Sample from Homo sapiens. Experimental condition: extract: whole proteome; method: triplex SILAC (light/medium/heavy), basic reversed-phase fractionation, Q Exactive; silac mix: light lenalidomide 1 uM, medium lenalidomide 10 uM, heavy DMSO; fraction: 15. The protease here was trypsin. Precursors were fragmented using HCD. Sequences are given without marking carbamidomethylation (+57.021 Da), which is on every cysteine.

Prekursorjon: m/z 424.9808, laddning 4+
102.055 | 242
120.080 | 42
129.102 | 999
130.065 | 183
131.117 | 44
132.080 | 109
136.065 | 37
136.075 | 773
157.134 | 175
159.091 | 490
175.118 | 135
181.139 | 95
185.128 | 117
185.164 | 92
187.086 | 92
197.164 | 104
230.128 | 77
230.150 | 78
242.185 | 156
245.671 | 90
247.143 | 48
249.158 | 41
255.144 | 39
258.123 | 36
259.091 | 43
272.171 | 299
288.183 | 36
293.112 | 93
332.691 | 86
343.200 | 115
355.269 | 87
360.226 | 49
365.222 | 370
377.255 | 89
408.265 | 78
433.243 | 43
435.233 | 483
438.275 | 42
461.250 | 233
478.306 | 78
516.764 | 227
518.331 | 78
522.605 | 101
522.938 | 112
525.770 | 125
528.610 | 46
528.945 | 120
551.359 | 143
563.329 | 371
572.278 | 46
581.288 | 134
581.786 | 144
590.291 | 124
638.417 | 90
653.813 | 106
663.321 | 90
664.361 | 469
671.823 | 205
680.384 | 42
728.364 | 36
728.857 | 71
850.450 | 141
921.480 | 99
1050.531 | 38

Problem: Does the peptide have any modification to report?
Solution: No modification to report.

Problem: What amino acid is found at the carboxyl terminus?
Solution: Residue: arginine (R).

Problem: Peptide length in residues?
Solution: The peptide has 13 residues.

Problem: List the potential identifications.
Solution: LKIYEEAWTKYPR 0.99

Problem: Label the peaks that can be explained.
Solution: imm(E) at 102.055 | imm(Y) at 136.075 | imm(W) at 159.091 | y1 at 175.118 | AW-28 internal at 230.128 | TK internal at 230.150 | b2 at 242.185 | y2-17 at 255.144 | AW internal at 258.123 | EE internal at 259.091 | y2 at 272.171 | YE internal at 293.112 | y5^2 at 332.691 | b3 at 355.269 | y3 at 435.233 | y7^2 at 461.250 | y8-18^2 at 516.764 | b4 at 518.331 | y8^2 at 525.770 | y12^3 at 528.610 | y4 at 563.329 | y9-18^2 at 581.288 | y9-18^2 13C at 581.786 | y9^2 at 590.291 | y10^2 at 671.823 | y11^2 at 728.364 | y6 at 850.450 | y8 at 1050.531

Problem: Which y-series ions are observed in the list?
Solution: y1, y2, y3, y4, y5, y6, y7, y8, y9, y10, y11 and y12.

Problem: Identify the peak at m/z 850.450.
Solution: Assignment for m/z 850.450: y6, i.e. the last 6 residues (WTKYPR), charge 1+.

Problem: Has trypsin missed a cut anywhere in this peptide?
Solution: The sequence shows 2: after K2 and K10.